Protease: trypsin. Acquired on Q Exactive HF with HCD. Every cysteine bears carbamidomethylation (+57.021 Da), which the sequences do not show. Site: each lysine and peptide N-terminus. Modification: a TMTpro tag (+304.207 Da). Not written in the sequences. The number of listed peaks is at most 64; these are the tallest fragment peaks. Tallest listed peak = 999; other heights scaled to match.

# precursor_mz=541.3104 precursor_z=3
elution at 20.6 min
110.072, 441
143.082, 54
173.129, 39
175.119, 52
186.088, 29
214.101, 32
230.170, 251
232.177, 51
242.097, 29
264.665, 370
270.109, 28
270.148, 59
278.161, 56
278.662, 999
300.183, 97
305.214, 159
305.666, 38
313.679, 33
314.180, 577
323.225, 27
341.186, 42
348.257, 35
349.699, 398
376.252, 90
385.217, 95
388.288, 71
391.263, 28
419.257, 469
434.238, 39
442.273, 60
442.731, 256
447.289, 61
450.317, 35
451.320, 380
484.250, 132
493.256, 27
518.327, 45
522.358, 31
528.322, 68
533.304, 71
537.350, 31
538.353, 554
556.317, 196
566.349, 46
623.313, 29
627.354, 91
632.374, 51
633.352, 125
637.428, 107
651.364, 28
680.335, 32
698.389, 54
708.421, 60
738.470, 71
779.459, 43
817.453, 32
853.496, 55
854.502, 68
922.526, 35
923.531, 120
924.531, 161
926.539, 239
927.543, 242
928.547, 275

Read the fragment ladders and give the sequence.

The precursor sits at m/z 541.3104 with charge 3+, so the neutral mass is 1620.909 Da.

y series, read from the C-terminus, starting from water plus a proton (19.018):
y1 451.320: +432.302 = K(+304.21)
y2 538.353: +87.033 = S
y4 738.470: +200.117 = a mass that would fit L/I + S, or T + V
y5 853.496: +115.026 = D
y6 924.531: +71.035 = A
End of the y ladder to MH+: 697.39 = unidentified residues

Reading the b ions from the N-terminus, with a proton (1.007) as the start:
b1 419.257: +418.250 = N with the terminal +304.21
b2 556.317: +137.060 = H
b3 627.354: +71.037 = A
b4 698.389: +71.035 = A

Together the steps give NHAAAD[200.117]SK, with each open stretch written as its mass.

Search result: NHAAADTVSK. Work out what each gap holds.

200.117 = TV (calculated 200.116)
Calculated mass 1620.908 Da; observed 1620.909 Da.

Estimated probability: 99%
Peak annotations: 451.32 -> y1, 538.35 -> y2, 738.47 -> y4, 853.50 -> y5, 924.53 -> y6, 419.26 -> b1, 556.32 -> b2, 278.66 -> b2^2+, 627.35 -> b3, 314.18 -> b3^2+, 698.39 -> b4, 349.70 -> b4^2+, 385.22 -> b5^2+, 442.73 -> b6^2+, 493.26 -> b7^2+, 270.15 -> b2-17^2+, 305.67 -> b3-17^2+, 341.19 -> b4-17^2+, 484.25 -> b7-18^2+, 391.26 -> a1, 528.32 -> a2, 143.08 -> int AA, 110.07 -> H immonium, 305.21 -> cleaved tag
Likely interfering peptide: TCGGQGQVVASTR, charge 3, m/z 542.29; its peaks: 175.12 -> y1, 434.24 -> y4, 533.30 -> y5, 623.31 -> b3, 632.37 -> y6, 680.34 -> b4, 817.45 -> y8